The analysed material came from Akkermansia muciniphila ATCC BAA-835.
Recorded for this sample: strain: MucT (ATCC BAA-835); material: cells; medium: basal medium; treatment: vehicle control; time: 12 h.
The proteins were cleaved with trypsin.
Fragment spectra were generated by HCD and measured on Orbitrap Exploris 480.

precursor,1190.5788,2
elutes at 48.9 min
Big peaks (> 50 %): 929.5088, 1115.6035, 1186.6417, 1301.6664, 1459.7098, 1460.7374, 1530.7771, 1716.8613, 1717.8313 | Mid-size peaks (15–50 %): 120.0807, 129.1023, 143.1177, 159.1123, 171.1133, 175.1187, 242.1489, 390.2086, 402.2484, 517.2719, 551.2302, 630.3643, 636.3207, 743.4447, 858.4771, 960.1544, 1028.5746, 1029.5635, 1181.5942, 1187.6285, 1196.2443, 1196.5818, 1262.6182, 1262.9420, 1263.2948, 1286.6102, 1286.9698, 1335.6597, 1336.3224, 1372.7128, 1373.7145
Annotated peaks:
m/z 175.1187: y_1
m/z 402.2484: y_3
m/z 517.2719: y_4
m/z 630.3643: y_5
m/z 743.4447: y_6
m/z 858.4771: y_7
m/z 929.5088: y_8
m/z 1028.5746: y_9
m/z 1115.6035: y_10
m/z 1186.6417: y_11
m/z 1301.6664: y_12
m/z 1372.7128: y_13
m/z 1459.7098: y_14
m/z 1530.7771: y_15
m/z 1716.8613: y_17
m/z 171.1133: b_2
m/z 143.1177: a_2
m/z 1181.5942: prec-H2O^2
m/z 120.0807: immonium F
m/z 1373.7145: y_13 13C
ID: GICSFGVGEASADASVADILDQVR 99%
Mods: none; Formula: C100H162N28O37S; Bond coverage: 16 of 23; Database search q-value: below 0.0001; Protein match: Tubulin/FtsZ GTPase (Amuc_0152, B2ULV2); Location: 226-249; Observed mass: 2379.143 Da; Order taken from the database: G1-I2, C3-V7, G8-E9, Q22-V23